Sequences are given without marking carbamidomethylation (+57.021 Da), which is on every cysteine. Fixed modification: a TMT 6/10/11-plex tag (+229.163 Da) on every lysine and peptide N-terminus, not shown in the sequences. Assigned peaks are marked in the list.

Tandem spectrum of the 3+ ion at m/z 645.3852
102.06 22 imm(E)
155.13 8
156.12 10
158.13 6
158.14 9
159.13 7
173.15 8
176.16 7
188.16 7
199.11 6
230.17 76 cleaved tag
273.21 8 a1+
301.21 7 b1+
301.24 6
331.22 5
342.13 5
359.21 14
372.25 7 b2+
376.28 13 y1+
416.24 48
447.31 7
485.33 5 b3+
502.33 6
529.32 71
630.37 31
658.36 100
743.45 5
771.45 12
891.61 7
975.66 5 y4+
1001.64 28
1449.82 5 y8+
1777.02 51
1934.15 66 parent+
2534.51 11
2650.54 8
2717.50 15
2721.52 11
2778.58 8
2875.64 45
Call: AALSEEELEKK [probable]
Mods: only the fixed ones
Theoretical neutral mass: 1933.1340 Da
Share of listed intensity explained: 28%
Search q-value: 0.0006
Order not shown by the fragments: S4-E7, L8-K10

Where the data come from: The sample is from Homo sapiens. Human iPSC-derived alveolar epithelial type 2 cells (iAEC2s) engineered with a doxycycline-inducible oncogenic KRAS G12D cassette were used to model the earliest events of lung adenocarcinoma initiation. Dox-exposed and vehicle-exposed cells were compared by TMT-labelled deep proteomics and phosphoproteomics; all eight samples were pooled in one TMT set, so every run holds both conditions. Experimental condition: strain: iPSC line with NKX2-1 GFP and SFTPC tdTomato reporters; material: iPSC-derived alveolar epithelial type 2 cells; genotype: doxycycline-inducible KRAS G12D in AAVS1; extract: whole proteome; tmt mix: doxycycline vs vehicle. Cleaved with trypsin. The experiment used Q Exactive HF-X as its mass spectrometer. Peaks come from MaxQuant's processed lists, in which most multiply charged fragments are given as 1+.